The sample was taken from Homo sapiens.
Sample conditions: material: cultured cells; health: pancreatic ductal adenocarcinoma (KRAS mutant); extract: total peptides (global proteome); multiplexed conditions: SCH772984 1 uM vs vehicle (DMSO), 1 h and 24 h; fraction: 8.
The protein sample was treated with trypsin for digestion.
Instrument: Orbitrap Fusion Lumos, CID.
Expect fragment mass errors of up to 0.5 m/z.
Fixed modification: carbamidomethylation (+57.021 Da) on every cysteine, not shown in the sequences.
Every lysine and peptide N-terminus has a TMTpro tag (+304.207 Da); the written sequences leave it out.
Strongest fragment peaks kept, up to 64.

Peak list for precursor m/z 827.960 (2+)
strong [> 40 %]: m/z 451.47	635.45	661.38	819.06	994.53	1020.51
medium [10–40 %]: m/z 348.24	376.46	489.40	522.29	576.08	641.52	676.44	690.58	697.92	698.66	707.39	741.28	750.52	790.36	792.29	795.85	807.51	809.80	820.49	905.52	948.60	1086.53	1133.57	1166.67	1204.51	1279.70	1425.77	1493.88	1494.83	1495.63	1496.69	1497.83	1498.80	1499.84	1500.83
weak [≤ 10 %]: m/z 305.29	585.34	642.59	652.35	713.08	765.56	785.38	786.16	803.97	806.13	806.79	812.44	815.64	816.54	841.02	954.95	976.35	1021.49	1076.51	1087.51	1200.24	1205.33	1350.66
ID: ALGDEDDLAK
Est. probability: 0.99
Next best: none
PTMs: only the fixed ones; Theoretical neutral mass: 1653.9071 Da; Matched intensity: 48%; Cleavages seen: 8 of 9; Protein match: Myotubularin-related protein 12 (MTMR12, Q9C0I1); Residues: 727-736; Protein's organism: Homo sapiens; Observed mass: 1653.905 Da; Residues the ladder does not order: G3-D4
Assigned peaks:
819.06: prec-H2O++
635.45: y3+
1020.51: b7+
451.47: y1+
661.38: b4+
994.53: y6+
905.52: b6+
750.52: y4+
1166.67: y8+
1133.57: b8+
1204.51: b9+
522.29: y2+
1279.70: y9+
790.36: b5+
489.40: b2+
348.24: a1+
1205.33: b9+ M+1
1021.49: b7+ M+1